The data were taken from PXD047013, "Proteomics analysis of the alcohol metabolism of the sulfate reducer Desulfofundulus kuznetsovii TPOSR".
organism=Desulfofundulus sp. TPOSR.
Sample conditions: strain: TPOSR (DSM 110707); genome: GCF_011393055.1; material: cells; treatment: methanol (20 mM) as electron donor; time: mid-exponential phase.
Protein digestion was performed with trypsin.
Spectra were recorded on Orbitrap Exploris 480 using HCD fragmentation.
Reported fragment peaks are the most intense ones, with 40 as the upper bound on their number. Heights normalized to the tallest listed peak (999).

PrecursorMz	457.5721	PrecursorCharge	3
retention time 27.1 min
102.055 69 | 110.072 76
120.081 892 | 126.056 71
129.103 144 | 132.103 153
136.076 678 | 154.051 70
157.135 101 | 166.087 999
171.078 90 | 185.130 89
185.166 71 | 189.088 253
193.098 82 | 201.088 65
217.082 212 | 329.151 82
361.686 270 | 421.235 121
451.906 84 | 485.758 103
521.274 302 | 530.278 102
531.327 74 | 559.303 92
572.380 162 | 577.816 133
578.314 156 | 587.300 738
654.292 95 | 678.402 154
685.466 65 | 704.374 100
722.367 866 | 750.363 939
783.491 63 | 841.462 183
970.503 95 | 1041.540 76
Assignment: SEIAEYFKEVR (confidence 0.99)
Modifications: none
Matched intensity: 38%
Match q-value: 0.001
Observed mass: 1369.694 Da
Cleavage: one end was not made by the enzyme
Residues whose order the peaks leave open: S1-E2, K8-R11
Matched peaks: y(4) 531.327, y(5) 678.402, y(6) 841.462, y(6)²⁺ 421.235, y(7) 970.503, y(7)²⁺ 485.758, y(8) 1041.540, y(8)²⁺ 521.274, y(9)²⁺ 577.816, b(2) 217.082, a(2) 189.088, immonium E 102.055, immonium F 120.081, immonium Y 136.076, y(9)²⁺ isotope 578.314